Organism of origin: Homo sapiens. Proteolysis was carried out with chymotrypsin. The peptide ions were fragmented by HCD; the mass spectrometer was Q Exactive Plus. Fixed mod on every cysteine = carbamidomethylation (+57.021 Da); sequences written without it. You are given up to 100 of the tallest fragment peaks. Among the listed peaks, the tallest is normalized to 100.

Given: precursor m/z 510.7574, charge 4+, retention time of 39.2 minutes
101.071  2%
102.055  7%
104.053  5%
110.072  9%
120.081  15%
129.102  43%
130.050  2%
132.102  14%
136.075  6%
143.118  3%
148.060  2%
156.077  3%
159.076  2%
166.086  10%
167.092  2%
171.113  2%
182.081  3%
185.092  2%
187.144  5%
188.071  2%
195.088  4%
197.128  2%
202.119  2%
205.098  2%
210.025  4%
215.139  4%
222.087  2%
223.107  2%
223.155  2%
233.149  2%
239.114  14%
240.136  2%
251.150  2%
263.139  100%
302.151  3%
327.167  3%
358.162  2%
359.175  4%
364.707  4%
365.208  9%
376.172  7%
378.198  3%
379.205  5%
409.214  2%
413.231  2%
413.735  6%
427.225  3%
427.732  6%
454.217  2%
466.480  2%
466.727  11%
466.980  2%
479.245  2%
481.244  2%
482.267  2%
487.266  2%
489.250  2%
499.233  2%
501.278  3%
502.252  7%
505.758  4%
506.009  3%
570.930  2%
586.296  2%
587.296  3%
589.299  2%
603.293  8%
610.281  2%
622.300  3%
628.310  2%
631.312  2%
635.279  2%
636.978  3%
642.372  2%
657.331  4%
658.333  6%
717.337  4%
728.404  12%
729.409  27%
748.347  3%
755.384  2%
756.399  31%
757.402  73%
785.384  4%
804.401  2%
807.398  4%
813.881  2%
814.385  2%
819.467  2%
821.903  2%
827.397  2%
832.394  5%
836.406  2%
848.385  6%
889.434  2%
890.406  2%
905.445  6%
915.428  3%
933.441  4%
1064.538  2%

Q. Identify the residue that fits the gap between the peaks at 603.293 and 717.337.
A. Difference 114.044, in line with asparagine (N) (residue mass 114.043).

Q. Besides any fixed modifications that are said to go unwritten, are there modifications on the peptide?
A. Negative.

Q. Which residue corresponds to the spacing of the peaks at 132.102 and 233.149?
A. Gap: 101.047 | Match: threonine (T) | Residue mass: 101.048

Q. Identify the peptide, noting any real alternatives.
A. THHINNMKPSFTRENTL
Certainty: very strong
Runners-up: none

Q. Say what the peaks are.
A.
ion	m/z
imm. E	102.055
imm. M	104.053
imm. H	110.072
imm. F	120.081
y1	132.102
y2-H2O	215.139
y2	233.149
b2	239.114
b5++	302.151
b3-H2O	358.162
b6++	359.175
b3	376.172
b4	489.250
b5	603.293
b16+++	636.978
b6	717.337
b7	848.385
y9	1064.538

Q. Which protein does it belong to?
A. NADH-ubiquinone oxidoreductase chain 4 (MT-ND4, P03905), residues 420 to 436.